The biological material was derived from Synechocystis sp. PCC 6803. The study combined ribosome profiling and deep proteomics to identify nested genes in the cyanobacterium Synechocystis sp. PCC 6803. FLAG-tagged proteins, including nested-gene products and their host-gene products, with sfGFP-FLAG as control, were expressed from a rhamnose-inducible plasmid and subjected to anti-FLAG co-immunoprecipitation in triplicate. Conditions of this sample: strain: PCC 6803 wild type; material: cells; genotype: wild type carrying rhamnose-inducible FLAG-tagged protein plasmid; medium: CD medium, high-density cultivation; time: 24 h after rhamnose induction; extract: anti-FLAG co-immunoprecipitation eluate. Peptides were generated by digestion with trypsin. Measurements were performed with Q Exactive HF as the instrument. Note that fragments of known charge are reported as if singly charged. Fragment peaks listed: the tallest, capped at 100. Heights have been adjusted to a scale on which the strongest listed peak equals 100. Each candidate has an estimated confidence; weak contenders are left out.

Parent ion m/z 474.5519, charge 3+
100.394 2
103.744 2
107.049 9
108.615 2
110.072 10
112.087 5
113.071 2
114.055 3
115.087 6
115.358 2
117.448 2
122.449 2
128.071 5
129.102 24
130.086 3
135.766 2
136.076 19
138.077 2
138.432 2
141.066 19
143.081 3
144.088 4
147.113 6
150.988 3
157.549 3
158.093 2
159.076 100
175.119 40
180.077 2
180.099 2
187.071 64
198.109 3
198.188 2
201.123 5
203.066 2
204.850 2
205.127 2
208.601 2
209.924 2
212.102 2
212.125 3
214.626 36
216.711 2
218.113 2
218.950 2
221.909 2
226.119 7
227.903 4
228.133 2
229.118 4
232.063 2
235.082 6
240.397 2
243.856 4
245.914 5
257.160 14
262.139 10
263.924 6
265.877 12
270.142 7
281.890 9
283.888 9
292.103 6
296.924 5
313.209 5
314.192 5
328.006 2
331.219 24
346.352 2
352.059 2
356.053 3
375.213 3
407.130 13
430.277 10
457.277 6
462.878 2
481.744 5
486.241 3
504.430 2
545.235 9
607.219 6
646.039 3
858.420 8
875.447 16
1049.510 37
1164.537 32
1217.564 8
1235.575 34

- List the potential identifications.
  DAADSSPQFGDRR
Conf.: very strong, 99%

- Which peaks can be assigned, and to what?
  175.12 (y(1) +R), 331.22 (y(2) +R), 875.45 (y(7)), 481.74 (y(8) 2+ +S), 1049.51 (y(9) +S), 1164.54 (y(10) +D), 1235.58 (y(11) +A), 187.07 (b(2) +DA), 158.09 (y(1)-NH3), 313.21 (y(2)-H2O), 314.19 (y(2)-NH3), 486.24 (y(4)-NH3), 858.42 (y(7)-NH3), 1217.56 (y(11)-H2O), 159.08 (a(2)), 115.09 (AA-CO internal), 143.08 (AA internal), 203.07 (DS internal), 226.12 (PQ internal), 545.24 (PQFGD internal), 112.09 (immonium R-NH3)

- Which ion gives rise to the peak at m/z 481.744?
  Identity of m/z 481.744: y(8) 2+ - the last 8 residues (SPQFGDRR), charge 2+.

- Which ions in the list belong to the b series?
  b2.

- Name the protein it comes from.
  Delta-aminolevulinic acid dehydratase (hemB, P77969), residues 209 to 221.